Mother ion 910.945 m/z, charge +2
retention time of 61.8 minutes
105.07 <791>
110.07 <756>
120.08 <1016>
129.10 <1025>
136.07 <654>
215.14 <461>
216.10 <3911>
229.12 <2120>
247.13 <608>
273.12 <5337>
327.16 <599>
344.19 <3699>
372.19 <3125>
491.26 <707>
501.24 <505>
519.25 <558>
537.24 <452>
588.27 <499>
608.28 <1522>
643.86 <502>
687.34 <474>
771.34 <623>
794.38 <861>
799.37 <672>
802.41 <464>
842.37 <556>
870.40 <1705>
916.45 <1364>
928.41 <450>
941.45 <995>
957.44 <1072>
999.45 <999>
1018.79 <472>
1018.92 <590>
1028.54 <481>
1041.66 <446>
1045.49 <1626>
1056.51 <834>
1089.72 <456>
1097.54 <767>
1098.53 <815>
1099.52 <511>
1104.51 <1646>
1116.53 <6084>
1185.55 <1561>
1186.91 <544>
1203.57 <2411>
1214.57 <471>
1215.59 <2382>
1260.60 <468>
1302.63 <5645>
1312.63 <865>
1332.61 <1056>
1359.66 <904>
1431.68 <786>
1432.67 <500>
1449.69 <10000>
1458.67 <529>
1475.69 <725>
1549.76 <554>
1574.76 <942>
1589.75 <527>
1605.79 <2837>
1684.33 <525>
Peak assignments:
247.13  y(2)
802.41  y(7)
916.45  y(8)
1045.49  y(9)
1116.53  y(10)
1215.59  y(11)
1302.63  y(12)
1449.69  y(13)
1605.79  y(15)
216.10  b(2)
273.12  b(3)
372.19  b(4)
519.25  b(5)
1312.63  b(13)
1475.69  b(14)
1574.76  b(15)
229.12  y(2)-H2O
1098.53  y(10)-H2O
1431.68  y(13)-H2O
1432.67  y(13)-NH3
501.24  b(5)-H2O
588.27  b(6)-H2O
687.34  b(7)-H2O
1458.67  b(14)-NH3
344.19  a(4)
491.26  a(5)
110.07  imm. H
120.08  imm. F
136.07  imm. Y
Candidates, best first:
- SQGVFSVAENGHVYVEV (prob. 99%)
Modified residues: none | Residues whose order the peaks leave open: S1-Q2, G11-V13, E16-V17

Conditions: The sample comes from Bos taurus. Undigested sample; no protease applied.